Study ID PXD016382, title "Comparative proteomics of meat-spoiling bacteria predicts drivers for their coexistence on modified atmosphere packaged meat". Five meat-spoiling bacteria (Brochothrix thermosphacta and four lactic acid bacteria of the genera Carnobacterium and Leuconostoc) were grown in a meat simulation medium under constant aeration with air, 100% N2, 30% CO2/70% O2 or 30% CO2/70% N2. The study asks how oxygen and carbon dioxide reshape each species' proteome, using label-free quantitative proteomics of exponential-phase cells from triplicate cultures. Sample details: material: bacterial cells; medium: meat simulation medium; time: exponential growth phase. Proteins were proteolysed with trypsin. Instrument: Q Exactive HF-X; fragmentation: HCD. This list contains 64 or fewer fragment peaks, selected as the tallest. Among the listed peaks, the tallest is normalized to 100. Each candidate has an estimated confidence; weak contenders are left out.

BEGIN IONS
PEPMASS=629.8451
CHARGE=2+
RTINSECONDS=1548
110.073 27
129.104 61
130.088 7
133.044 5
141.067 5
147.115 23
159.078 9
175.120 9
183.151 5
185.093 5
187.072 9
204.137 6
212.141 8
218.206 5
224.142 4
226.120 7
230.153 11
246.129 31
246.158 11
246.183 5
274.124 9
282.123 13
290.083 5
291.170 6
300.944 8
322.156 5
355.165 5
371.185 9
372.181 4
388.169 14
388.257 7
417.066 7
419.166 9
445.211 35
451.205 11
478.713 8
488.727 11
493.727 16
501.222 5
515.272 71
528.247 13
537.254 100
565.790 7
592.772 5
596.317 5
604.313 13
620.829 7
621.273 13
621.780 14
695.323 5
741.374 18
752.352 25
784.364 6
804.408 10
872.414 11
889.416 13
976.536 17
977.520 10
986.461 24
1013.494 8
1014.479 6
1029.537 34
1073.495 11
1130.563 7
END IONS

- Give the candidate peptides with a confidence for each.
  KTPQETADAAVK
Probability: 99%
Alternative assignments: n/a

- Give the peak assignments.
  y1+ = 147.115; y2+ = 246.183; y4+ = 388.257; y8+ = 804.408; y10+ = 1029.537; y10++ = 515.272; y11+ = 1130.563; y11++ = 565.790; b2+ = 230.153; b10+ = 1013.494; y1-H2O+ = 129.104; y1-NH3+ = 130.088; b2-H2O+ = 212.141; prec-H2O++ = 620.829; internal PQE = 355.165
Probably mixed in: GEPSHGMIC(+57.02)SGK [z=2] - b2+ = 187.072; y2+ = 204.137; y3+ = 291.170; y6+ = 695.323; y7+ = 752.352; y10+ = 1073.495